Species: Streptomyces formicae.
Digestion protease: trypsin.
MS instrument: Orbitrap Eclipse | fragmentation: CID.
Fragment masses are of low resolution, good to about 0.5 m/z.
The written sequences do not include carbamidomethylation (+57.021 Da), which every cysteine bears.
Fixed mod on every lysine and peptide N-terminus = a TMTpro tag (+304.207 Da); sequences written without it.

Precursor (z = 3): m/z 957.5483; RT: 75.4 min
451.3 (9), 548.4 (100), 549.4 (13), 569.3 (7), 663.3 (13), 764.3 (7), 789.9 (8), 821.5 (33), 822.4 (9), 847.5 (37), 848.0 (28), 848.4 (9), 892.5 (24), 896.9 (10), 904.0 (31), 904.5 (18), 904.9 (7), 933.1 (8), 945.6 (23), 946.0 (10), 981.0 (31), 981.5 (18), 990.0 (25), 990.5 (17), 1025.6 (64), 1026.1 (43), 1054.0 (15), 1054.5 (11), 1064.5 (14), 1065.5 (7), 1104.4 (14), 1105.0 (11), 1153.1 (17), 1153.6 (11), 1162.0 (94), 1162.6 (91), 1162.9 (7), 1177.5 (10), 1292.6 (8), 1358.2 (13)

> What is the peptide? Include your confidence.
1. NLGKDEVTLDLTAAGTDPK - confident, 99%

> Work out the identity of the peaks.
* 451.3 = y1
* 548.4 = y2
* 549.4 = y2 13C
* 569.3 = b5++
* 663.3 = y3
* 764.3 = y4
* 789.9 = b9++
* 821.5 = y5
* 822.4 = y5 13C
* 847.5 = b10++
* 892.5 = y6
* 904.0 = b11++
* 945.6 = b12-H2O++ or y7-H2O
* 981.0 = b13-H2O++
* 990.0 = b13++
* 1025.6 = b14++
* 1054.0 = b15++
* 1064.5 = y8
* 1065.5 = y8 13C
* 1105.0 = b16++
* 1153.1 = b17-H2O++
* 1162.0 = b17++
* 1177.5 = y9
* 1292.6 = y10